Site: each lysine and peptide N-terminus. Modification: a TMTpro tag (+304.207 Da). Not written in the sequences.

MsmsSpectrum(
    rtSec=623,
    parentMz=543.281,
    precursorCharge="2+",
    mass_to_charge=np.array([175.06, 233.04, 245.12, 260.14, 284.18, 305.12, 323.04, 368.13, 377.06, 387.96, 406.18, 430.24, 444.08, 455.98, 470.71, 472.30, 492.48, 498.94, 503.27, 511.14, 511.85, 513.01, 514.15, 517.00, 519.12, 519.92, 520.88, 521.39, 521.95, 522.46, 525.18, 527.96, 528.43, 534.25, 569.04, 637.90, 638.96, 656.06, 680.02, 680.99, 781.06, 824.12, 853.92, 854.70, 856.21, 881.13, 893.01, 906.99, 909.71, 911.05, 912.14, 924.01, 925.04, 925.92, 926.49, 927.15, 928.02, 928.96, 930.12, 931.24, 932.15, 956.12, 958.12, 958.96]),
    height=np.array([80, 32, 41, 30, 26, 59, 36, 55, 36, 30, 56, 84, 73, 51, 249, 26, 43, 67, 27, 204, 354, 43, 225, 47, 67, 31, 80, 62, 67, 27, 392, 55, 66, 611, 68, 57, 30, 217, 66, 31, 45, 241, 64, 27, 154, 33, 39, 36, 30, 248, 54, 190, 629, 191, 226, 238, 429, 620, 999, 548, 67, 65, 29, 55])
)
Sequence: TM[+31.9898]SPASR [90%]
Modifications: dioxidation on M2; Chemical formula: C37[13C]7H77N11[15N]2O16S; Theoretical neutral mass: 1084.5507 Da; Intensity explained: 20%; Bonds covered: 5 of 6; Measured neutral mass: 1084.547 Da
Annotation: 175.06 y1 | 406.18 b1 | 430.24 y4 | 517.00 y5 | 534.25 p-H2O++ | 569.04 b2 | 656.06 b3 | 680.02 y6 | 680.99 y6 M+1 | 824.12 b5 | 911.05 b6 | 912.14 b6 M+1

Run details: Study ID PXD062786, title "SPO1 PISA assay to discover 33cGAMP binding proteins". Taxon: Bacillus phage SPO1. Conditions of this sample: material: phage-infected cell lysate; extract: soluble protein after heat treatment (PISA); multiplexed conditions: buffer control, 3′3′-cGAMP 200 µM, 3′3′-cGG 200 µM; heat gradient 48–58 °C. Digestion enzyme: trypsin. MS/MS on Orbitrap Eclipse, fragmentation by CID. Fragments were measured at unit resolution, so match them within 0.5 m/z.